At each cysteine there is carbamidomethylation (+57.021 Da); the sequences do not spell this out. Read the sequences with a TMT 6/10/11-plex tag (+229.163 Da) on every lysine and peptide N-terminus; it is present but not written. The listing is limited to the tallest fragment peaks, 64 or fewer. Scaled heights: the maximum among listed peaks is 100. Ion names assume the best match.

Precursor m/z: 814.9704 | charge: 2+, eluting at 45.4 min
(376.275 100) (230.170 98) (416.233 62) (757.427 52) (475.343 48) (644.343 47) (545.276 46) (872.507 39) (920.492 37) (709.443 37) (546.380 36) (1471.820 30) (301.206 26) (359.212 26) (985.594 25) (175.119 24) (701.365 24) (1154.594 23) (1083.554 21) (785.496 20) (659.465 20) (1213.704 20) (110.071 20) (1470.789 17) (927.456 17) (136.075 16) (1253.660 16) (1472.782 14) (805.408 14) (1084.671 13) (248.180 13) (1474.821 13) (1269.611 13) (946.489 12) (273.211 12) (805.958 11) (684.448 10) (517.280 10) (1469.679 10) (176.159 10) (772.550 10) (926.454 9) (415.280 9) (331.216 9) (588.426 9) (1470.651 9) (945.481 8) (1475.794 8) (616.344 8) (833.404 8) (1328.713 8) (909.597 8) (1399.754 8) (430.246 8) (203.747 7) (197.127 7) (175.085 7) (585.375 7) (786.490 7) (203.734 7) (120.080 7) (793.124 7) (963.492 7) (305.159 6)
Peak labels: 376.275 (y1 +K), 475.343 (y2 +V), 546.380 (y3 +A), 709.443 (y4 +Y), 872.507 (y5 +Y), 985.594 (y6 +L), 1213.704 (y8 +EV), 301.206 (b1 +A), 416.233 (b2 +D), 545.276 (b3 +E), 644.343 (b4 +V), 757.427 (b5 +L), 920.492 (b6 +Y), 1083.554 (b7 +Y), 1154.594 (b8 +A), 1253.660 (b9 +V), 273.211 (a1), 517.280 (a3), 805.958 (prec-H2O(2+)), 136.075 (imm. Y), 230.170 (intact tag)
Best hit: ADEVLYYAVK - 99%
Modifications: only the fixed ones
Chemical formula: C71[13C]8H123N13[15N]2O21
Theoretical neutral mass: 1627.9227 Da
Error: +2.2 ppm
Explained intensity: 60%
Bonds covered: 9 of 9
Source protein: Cell division protein FtsZ (ftsZ, A0A6P1ZMH0)
Protein's organism: Oceanidesulfovibrio marinus
Precursor neutral mass: 1627.926 Da
Order not fixed by the main ion series: none
Probably co-isolated: AIAFDSEIDNQTHLAIVK, charge 3, m/z 815.13; its peaks: 588.426 (y3), 659.465 (y4), 772.550 (y5), 963.492 (b7)

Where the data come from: The sample was obtained from Oceanidesulfovibrio marinus. Sample conditions: run type: fraction series; strain: CS1; material: cells. Cleaved with trypsin. Instrument = Q Exactive Plus; fragmentation = HCD.